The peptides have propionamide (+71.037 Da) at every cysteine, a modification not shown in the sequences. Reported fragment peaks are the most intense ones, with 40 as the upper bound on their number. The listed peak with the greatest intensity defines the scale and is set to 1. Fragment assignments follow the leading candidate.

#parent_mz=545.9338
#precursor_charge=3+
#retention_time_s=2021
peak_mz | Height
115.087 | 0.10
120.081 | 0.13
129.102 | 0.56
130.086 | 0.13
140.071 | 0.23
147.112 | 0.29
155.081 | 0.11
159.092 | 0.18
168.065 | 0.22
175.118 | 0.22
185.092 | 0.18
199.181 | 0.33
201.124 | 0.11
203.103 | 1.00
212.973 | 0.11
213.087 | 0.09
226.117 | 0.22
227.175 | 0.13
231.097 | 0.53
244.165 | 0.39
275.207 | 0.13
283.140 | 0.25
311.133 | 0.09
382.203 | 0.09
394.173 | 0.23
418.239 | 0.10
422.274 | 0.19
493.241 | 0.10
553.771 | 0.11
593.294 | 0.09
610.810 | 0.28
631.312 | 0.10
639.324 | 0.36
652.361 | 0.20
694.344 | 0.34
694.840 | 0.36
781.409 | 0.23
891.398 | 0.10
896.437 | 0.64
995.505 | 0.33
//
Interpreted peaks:
a2 203.103
y7 896.437
y1-H2O 129.102
b2 231.097
y12-NH3²⁺ 694.840
y11²⁺ 639.324
y12-H2O²⁺ 694.344
y8 995.505
y1 147.112
y10²⁺ 610.810
int(QGP) 283.140
y6 781.409
int(PQ) 226.117
y5 652.361
y3 422.274
y1-NH3 130.086
Imm-F 120.081
y2 275.207
y9-NH3²⁺ 553.771
int(GP) 155.081
y6-H2O²⁺ 382.203
b2-H2O 213.087
Call: TEQGPQVDETQ(deam)FKK, very high, 98%
Chemical formula: C70H110N18O27; Explained intensity: 69%; From protein: Aldehyde dehydrogenase, mitochondrial (ALDH2, P20000); Location: 359-372; Organism: Bos taurus; Residues whose order the peaks leave open: T1-E2, P5-Q6, T10-Q11

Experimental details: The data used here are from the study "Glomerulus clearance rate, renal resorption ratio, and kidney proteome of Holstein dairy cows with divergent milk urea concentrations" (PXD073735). Sample from Bos taurus. Experimental condition: strain: German Holstein; material: kidney cortex and medulla; medium: total mixed ration, 15% crude protein. The digest was prepared with trypsin. Instrument used: Q Exactive HF.